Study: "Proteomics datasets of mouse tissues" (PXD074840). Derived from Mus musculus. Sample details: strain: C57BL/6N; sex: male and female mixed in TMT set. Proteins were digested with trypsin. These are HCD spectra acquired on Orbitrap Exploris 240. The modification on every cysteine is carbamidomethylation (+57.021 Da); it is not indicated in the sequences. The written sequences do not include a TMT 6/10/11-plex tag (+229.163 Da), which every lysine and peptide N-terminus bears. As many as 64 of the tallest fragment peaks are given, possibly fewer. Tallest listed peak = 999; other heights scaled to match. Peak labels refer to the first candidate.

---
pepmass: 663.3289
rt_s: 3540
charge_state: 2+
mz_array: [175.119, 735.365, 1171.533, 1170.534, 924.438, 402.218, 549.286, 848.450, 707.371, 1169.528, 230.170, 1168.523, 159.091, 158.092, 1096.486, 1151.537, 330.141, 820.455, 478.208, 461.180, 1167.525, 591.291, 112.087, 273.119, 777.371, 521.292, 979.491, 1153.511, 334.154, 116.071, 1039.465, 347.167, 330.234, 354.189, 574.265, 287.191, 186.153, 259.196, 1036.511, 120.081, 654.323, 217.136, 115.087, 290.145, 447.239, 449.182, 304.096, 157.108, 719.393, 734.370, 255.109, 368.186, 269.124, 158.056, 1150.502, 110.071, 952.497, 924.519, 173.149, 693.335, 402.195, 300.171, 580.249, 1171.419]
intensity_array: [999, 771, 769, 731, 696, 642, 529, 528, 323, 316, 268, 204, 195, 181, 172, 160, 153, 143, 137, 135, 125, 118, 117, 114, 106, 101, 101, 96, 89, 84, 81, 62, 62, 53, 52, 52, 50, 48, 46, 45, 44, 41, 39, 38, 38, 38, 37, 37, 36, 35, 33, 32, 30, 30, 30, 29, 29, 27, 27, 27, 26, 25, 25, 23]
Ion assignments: imm. R-NH3 = 112.087 | imm. F = 120.081 | y1-H2O = 157.108 | y1-NH3 = 158.092 | imm. W = 159.091 | y1 = 175.119 | intact tag = 230.170 | a1 = 259.196 | y2-NH3 = 273.119 | b1 = 287.191 | y2 = 290.145 | internal WL = 300.171 | internal MGD = 304.096 | y3-NH3 = 330.141 | internal FW = 334.154 | y3 = 347.167 | b2 = 402.218 | internal FWL = 447.239 | internal DFW = 449.182 | y4-NH3 = 461.180 | y4 = 478.208 | a3 = 521.292 | b3 = 549.286 | y5-NH3 = 574.265 | y5 = 591.291 | precursor-H2O²⁺ = 654.323 | a4 = 707.371 | b4 = 735.365 | y6 = 777.371 | a5 = 820.455 | b5 = 848.450 | y7 = 924.438 | b6 = 979.491 | b7 = 1036.511 | y8 = 1039.465 | b8 = 1151.537
Likeliest peptide: GDFWLMGDR
Conf.: 0.99
Modifications: only the fixed ones; Formula: C57[13C]4H89N14[15N]O16S; Calculated monoisotopic mass: 1324.6437 Da; Share of listed intensity explained: 70%; Cleavages seen: 8 of 8; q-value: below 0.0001; Organism: Mus musculus; Observed mass: 1324.643 Da; Residues the ladder does not order: none